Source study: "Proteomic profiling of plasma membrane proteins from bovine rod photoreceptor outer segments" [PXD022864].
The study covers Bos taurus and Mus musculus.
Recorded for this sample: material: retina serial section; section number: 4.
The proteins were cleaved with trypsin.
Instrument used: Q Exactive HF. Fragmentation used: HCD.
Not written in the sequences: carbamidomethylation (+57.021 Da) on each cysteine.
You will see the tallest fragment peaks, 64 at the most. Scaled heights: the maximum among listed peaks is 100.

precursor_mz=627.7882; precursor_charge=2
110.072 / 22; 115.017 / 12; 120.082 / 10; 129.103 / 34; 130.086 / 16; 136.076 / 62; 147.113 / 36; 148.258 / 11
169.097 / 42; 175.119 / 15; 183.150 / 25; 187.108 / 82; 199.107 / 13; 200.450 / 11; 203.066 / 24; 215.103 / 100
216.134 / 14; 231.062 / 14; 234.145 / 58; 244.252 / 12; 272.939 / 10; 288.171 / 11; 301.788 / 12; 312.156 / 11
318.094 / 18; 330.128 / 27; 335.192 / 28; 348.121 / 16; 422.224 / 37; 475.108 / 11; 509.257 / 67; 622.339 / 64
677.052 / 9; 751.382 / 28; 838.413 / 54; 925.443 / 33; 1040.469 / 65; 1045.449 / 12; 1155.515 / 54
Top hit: VDDSSELSSTSK, probability 0.99
Calculated mass: 1253.5623 Da | Precursor mass error: -0.4 ppm | Backbone bonds with an ion: 10 of 11 | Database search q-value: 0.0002 | Source protein: Medium-wave-sensitive opsin 1 (Opn1mw, O35599) | Location: 336-347 | Stretches of unproven order: V1-D2
Peak labels: 129.103 is y1-H2O, 130.086 is y1-NH3, 147.113 is y1, 187.108 is a2, 203.066 is DS internal, 215.103 is b2, 216.134 is y2-H2O, 231.062 is DD internal, 234.145 is y2, 318.094 is DDS internal, 330.128 is b3, 335.192 is y3, 422.224 is y4, 509.257 is y5, 622.339 is y6, 751.382 is y7, 838.413 is y8, 925.443 is y9, 1040.469 is y10